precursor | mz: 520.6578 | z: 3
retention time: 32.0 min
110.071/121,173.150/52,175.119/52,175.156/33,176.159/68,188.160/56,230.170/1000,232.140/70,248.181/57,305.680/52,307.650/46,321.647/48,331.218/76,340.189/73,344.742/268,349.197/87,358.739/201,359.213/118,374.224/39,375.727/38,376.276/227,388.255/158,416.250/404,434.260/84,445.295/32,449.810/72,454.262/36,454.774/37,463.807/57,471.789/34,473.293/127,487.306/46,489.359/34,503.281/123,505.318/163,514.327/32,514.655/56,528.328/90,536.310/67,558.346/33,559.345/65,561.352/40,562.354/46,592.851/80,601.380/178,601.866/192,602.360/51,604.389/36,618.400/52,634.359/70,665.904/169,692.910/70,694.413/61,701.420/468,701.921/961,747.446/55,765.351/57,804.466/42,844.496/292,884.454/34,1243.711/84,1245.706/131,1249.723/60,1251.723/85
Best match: [TMT6plex]-EK[TMT6plex]PEEIK[TMT6plex]
Estimated confidence: 0.80
Lower-ranked matches: [TMT6plex]-EPK[TMT6plex]ELEK[TMT6plex], 0.15; [TMT6plex]-EK[TMT6plex]IPEEK[TMT6plex], 0.05
Different peptides fit this precursor.
Fragment matches for the leading candidate:
ion	m/z
cleaved tag	230.170
a1	331.218
b2^2	358.739
b1	359.213
y4^2	374.224
y1	376.276
b4^2	471.789
y2	489.359
precursor-H2O^3	514.655
b5^2	536.310
b6^2	592.851
y6^2	601.380
y3	618.400
y4	747.446
y5	844.496

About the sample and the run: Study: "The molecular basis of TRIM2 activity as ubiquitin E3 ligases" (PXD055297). Species listed for the study: Homo sapiens and Mus musculus. Recorded for this sample: method: TMT isobaric labelling, high pH reversed-phase fractionation, nanoLC-MS/MS DDA; fraction: fraction 10. Cleaved with trypsin. These are HCD spectra.